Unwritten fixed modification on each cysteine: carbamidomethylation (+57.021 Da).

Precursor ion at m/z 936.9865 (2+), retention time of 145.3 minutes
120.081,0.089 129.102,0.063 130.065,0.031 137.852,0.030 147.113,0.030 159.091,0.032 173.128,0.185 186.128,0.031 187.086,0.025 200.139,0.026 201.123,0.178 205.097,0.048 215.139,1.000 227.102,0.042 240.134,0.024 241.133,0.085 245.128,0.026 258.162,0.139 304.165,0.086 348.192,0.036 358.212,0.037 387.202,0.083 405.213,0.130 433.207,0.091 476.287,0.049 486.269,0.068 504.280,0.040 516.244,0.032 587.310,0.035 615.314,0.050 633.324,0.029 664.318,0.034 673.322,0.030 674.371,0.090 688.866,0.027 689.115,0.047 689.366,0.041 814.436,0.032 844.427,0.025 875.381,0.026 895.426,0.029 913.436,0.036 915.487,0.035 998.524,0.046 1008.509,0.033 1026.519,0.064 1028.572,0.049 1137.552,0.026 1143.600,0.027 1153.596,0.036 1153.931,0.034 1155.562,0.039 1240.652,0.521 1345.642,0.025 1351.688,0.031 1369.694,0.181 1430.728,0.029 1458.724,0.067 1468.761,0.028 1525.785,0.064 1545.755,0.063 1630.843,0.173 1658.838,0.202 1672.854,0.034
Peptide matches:
  TVFGVEPDLTREGGSIPV (secure)
Matched intensity: 74% | Source protein: Cytosolic non-specific dipeptidase (CNDP2, Q96KP4) | Location: 403-420 | Protein's organism: Homo sapiens | Termini: one end was not made by the enzyme | Residues whose order the peaks leave open: T1-V2, R11-G14, P17-V18
Peak assignments: y2 +PV at 215.139, y8 at 814.436, y9 +T at 915.487, y10 +L at 1028.572, y11 +D at 1143.600, y12 +P at 1240.652, y13 +E at 1369.694, y14 +V at 1468.761, y15 +G at 1525.785, y16 +F at 1672.854, b2 +TV at 201.123, b3 +F at 348.192, b4 +G at 405.213, b5 +V at 504.280, b6 +E at 633.324, b14 at 1458.724, b15 +S at 1545.755, b16 +I at 1658.838, y13-H2O at 1351.688, b4-H2O at 387.202, b5-H2O at 486.269, b6-H2O at 615.314, a2 at 173.128, a5 at 476.287, a14 at 1430.728, a16 at 1630.843, FG internal at 205.097, EP internal at 227.102, VFG internal at 304.165, FGVE internal at 433.207, immonium F at 120.081

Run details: The origin of the sample is Homo sapiens. Recorded for this sample: material: brain; extract: sarkosyl-insoluble fraction; method: label-free LC-MS/MS, Q Exactive Plus. The proteins were cleaved with trypsin. Precursor fragmentation: HCD.